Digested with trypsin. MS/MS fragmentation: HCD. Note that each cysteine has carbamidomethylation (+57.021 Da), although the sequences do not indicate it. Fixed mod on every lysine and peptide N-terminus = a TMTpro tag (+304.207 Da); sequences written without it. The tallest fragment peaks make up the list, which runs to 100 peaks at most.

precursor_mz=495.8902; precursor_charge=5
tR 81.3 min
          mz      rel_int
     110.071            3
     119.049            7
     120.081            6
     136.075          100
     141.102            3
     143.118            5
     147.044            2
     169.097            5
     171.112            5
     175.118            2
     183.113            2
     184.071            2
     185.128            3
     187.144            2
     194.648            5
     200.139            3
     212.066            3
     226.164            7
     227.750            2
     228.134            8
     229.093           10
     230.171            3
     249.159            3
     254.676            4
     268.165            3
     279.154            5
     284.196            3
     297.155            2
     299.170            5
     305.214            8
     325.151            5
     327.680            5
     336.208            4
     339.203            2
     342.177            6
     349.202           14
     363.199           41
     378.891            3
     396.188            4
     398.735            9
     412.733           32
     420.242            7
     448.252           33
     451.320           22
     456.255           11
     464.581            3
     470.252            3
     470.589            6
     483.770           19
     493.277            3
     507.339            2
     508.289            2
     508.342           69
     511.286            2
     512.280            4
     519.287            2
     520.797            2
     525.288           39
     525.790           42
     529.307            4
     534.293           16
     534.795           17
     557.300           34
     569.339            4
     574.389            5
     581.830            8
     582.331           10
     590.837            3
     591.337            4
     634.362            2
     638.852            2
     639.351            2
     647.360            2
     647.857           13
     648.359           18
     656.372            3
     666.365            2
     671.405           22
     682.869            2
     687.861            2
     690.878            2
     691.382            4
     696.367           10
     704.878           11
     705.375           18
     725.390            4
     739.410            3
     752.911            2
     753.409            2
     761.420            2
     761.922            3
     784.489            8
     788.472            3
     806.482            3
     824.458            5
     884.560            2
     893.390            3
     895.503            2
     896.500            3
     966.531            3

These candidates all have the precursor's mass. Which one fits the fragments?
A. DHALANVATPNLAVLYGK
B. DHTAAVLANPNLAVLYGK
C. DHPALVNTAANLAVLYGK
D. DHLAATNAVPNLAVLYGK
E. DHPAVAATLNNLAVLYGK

E; DHPAVAATLNNLAVLYGK. Matched b and y ions stand at 13 for A, 13 for B, 16 for C, 13 for D and 24 for E.

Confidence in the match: 99%
Ion assignments: 110.071 (immonium H); 136.075 (immonium Y); 141.102 (internal-PA-CO); 143.118 (internal-AV-CO); 169.097 (internal-PA); 171.112 (internal-AV); 185.128 (internal-LA); 200.139 (internal-LN-CO); 226.164 (y1++); 228.134 (internal-LN); 229.093 (internal-NN); 254.676 (y2++); 268.165 (internal-PAV); 279.154 (b2++); 284.196 (internal-LAV); 299.170 (internal-NLA); 305.214 (intact tag); 327.680 (b3++); 336.208 (y3++); 339.203 (internal-PAVA); 342.177 (internal-LNN); 363.199 (b4++); 412.733 (b5++); 420.242 (b1); 448.252 (b6++); 451.320 (y1); 483.770 (b7++); 508.342 (y2); 511.286 (internal-PAVAAT); 525.288 (b8-H2O++); 525.790 (b8-H2O++ isotope); 529.307 (a2); 534.293 (b8++); 534.795 (b8++ isotope); 557.300 (b2); 581.830 (b9-H2O++); 582.331 (b9-H2O++ isotope); 590.837 (b9++); 591.337 (b9++ isotope); 638.852 (b10-H2O++); 639.351 (b10-H2O++ isotope); 647.857 (b10++); 648.359 (b10++ isotope); 671.405 (y3); 696.367 (b11-NH3++); 704.878 (b11++); 705.375 (b11++ isotope); 725.390 (b4); 752.911 (b12-NH3++); 753.409 (b12-NH3++ isotope); 761.420 (b12++); 761.922 (b12++ isotope); 784.489 (y4); 824.458 (b5); 895.503 (b6); 896.500 (b6 isotope); 966.531 (b7)